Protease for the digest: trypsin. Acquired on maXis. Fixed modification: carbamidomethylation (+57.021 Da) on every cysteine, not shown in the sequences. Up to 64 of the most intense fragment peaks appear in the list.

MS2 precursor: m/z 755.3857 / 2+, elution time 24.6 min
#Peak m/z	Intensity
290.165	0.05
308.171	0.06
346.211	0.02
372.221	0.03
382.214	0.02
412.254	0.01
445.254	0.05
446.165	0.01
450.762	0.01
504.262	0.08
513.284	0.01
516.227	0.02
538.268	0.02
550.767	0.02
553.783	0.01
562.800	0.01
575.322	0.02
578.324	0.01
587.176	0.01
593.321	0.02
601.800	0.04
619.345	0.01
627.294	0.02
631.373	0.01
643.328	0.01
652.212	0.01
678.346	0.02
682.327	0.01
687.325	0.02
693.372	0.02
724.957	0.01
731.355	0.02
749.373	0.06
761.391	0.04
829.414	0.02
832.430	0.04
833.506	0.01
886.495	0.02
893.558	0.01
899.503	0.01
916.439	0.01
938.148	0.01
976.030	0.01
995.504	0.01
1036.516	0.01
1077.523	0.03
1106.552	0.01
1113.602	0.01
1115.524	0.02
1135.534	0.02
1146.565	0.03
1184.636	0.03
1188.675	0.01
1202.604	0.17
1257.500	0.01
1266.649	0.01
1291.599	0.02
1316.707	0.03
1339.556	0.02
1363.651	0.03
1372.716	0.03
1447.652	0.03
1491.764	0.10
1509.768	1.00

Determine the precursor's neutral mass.
1508.757 Da, calculated as (m/z − 1.00728) × 2.

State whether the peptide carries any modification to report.
No.

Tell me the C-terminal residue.
The residue is lysine (K).

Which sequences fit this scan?
  HGLPCLAWASAQAK, probability 0.99

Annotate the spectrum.
* 290.165 = b3-H2O
* 308.171 = b3
* 346.211 = y3
* 538.268 = b10-H2O++
* 575.322 = y6
* 601.800 = y11++
* 678.346 = b6
* 682.327 = b13++
* 731.355 = b7-H2O
* 749.373 = b7
* 761.391 = y7
* 832.430 = y8
* 1146.565 = b11-H2O
* 1202.604 = y11
* 1363.651 = b13
* 1372.716 = y13
* 1509.768 = prec

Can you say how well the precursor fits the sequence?
The m/z calculates to 755.3852, so the error is +0.7 ppm.

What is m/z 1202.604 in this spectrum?
m/z 1202.604: y11, the last 11 residues (PCLAWASAQAK), charge 1+.

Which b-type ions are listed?
b3, b6, b7 and b13.

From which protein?
Prothrombin (F2, P00734), residues 230 to 243.